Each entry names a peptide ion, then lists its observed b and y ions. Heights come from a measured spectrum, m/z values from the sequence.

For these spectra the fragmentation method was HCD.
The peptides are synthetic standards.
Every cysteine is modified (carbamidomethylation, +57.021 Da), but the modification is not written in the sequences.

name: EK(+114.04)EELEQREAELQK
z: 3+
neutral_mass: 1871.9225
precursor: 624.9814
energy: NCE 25
peaks:
- [147.113, 9, "y1+"]
- [275.171, 2, "y2+"]
- [372.188, 10, "b2+"]
- [388.255, 6, "y3+"]
- [437.243, 2, "y7++"]
- [501.272, 21, "y8++"]
- [565.794, 13, "y9++"]
- [588.335, 2, "y5+"]
- [622.336, 25, "y10++"]
- [686.857, 28, "y11++"]
- [717.378, 2, "y6+"]
- [743.357, 12, "b5+"]
- [751.378, 100, "y12++"]
- [799.886, 8, "b12++"]
- [863.916, 7, "b13++"]
- [872.400, 4, "b6+"]

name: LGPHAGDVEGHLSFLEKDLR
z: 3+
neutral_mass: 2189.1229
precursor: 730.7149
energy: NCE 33
peaks:
- [171.113, 7, "b2+"]
- [175.119, 25, "y1+"]
- [288.203, 100, "y2+"]
- [403.230, 5, "y3+"]
- [405.224, 7, "b4+"]
- [476.262, 11, "b5+"]
- [531.325, 8, "y4+"]
- [535.754, 25, "b11++"]
- [592.296, 6, "b12++"]
- [635.812, 11, "b13++"]
- [648.310, 11, "b7+"]
- [657.862, 4, "y11++"]
- [660.367, 8, "y5+"]
- [722.383, 6, "y12++"]
- [771.917, 5, "y13++"]
- [773.452, 15, "y6+"]
- [830.410, 4, "b16++"]
- [857.942, 9, "y15++"]
- [893.460, 15, "y16++"]
- [894.457, 5, "b17++"]
- [920.520, 13, "y7+"]
- [933.442, 24, "b10+"]
- [951.971, 6, "b18++"]
- [961.990, 4, "y17++"]
- [1007.552, 50, "y8+"]
- [1070.501, 7, "b11+"]
- [1120.636, 21, "y9+"]
- [1314.716, 5, "y11+"]

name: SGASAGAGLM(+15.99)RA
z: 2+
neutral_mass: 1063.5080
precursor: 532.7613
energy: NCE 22
peaks:
- [216.098, 14, "b3+"]
- [246.156, 12, "y2+"]
- [303.130, 8, "b4+"]
- [374.167, 26, "b5+"]
- [393.191, 17, "y3+"]
- [425.216, 17, "y9++"]
- [431.188, 24, "b6+"]
- [488.237, 54, "b11++"]
- [502.226, 33, "b7+"]
- [506.276, 17, "y4+"]
- [563.297, 100, "y5+"]
- [634.334, 61, "y6+"]
- [672.331, 7, "b9+"]
- [691.356, 76, "y7+"]
- [762.393, 21, "y8+"]
- [819.367, 6, "b10+"]
- [849.425, 17, "y9+"]

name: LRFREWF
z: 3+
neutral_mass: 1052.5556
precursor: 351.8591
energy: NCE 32
peaks:
- [166.086, 42, "y1+"]
- [270.192, 9, "b2+"]
- [287.185, 51, "b4++"]
- [351.706, 100, "b5++"]
- [417.261, 4, "b3+"]
- [444.746, 19, "b6++"]
- [470.743, 4, "y6++"]
- [573.362, 1, "b4+"]
- [702.405, 2, "b5+"]

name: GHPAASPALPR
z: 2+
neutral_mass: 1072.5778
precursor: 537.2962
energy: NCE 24
peaks:
- [195.088, 94, "b2+"]
- [272.172, 1, "y2+"]
- [292.140, 2, "b3+"]
- [363.178, 3, "b4+"]
- [434.215, 3, "b5+"]
- [440.256, 49, "y9++"]
- [508.785, 1, "y10++"]
- [521.247, 2, "b6+"]
- [553.346, 5, "y5+"]
- [640.378, 5, "y6+"]
- [711.415, 6, "y7+"]
- [782.452, 4, "y8+"]
- [879.505, 100, "y9+"]

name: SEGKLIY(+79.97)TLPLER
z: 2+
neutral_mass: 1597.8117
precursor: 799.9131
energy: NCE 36
peaks:
- [175.119, 39, "y1+"]
- [217.082, 19, "b2+"]
- [274.103, 8, "b3+"]
- [304.162, 12, "y2+"]
- [402.198, 15, "b4+"]
- [417.246, 3, "y3+"]
- [514.298, 74, "y4+"]
- [515.282, 56, "b5+"]
- [542.776, 4, "y8++"]
- [543.268, 2, "b9++"]
- [599.318, 4, "y9++"]
- [627.382, 18, "y5+"]
- [628.366, 14, "b6+"]
- [663.365, 6, "y10++"]
- [691.876, 10, "y11++"]
- [728.430, 38, "y6+"]
- [871.396, 3, "b7+"]
- [971.460, 90, "y7+"]
- [972.444, 24, "b8+"]
- [1084.544, 100, "y8+"]
- [1085.528, 29, "b9+"]
- [1197.628, 95, "y9+"]
- [1382.744, 3, "y11+"]